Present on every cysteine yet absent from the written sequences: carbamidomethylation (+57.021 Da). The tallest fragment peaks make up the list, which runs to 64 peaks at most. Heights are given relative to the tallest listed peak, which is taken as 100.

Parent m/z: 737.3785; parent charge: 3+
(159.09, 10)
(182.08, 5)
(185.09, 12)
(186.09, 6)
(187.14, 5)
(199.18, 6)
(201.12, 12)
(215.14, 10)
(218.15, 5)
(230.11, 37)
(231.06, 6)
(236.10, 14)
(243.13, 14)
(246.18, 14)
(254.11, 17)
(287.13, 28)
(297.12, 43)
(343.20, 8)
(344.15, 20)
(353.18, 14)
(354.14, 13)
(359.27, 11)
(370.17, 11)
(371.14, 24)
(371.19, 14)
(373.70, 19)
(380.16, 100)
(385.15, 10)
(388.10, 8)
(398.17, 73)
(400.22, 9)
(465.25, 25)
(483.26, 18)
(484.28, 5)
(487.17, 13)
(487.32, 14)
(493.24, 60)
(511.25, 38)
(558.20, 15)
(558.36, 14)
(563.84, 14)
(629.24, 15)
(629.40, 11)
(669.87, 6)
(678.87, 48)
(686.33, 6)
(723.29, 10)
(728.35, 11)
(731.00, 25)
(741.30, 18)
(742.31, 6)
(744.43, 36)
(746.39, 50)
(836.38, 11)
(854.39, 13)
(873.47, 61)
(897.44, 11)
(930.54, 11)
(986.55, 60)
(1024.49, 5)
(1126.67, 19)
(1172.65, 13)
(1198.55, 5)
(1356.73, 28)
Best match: (pyro)-QGQTIDDIPSSVLEDAAQLVK 99%
Modifications: cyclisation to pyroglutamate on the N-terminus
Molecular formula: C95H156N24O36
Mass error: +1.0 ppm
Intensity explained: 68%
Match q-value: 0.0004
Source protein: Coiled-coil domain-containing protein 25 (PSYICH_LOCUS6045, A0A9P0G9F1)
Location: 55-75
Measured neutral mass: 2209.114 Da
Fragment matches: 185.09 [PS internal], 186.09 [GQ internal], 187.14 [TI-CO internal], 215.14 [TI internal], 230.11 [QT internal], 231.06 [DD internal], 243.13 [LE internal], 246.18 [y2], 287.13 [GQT internal], 297.12 [b3], 343.20 [QTI internal], 344.15 [IDD internal], 359.27 [y3], 370.17 [a4], 371.19 [PSSV internal], 380.16 [b4-H2O], 398.17 [b4], 400.22 [GQTI internal], 483.26 [a5], 487.32 [y4], 493.24 [b5-H2O], 511.25 [b5], 558.36 [y5], 629.40 [y6], 669.87 [y13-H2O²⁺], 678.87 [y13²⁺], 723.29 [b7-H2O], 744.43 [y7], 836.38 [b8-H2O], 854.39 [b8], 873.47 [y8], 986.55 [y9], 1172.65 [y11], 1356.73 [y13]

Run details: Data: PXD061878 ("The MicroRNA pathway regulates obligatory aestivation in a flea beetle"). Material from Psylliodes chrysocephalus was analysed. Sample conditions: material: whole body, adult females (pool of 4). Peptides were generated by digestion with trypsin. The peptide ions were fragmented by HCD; the mass spectrometer was Q Exactive.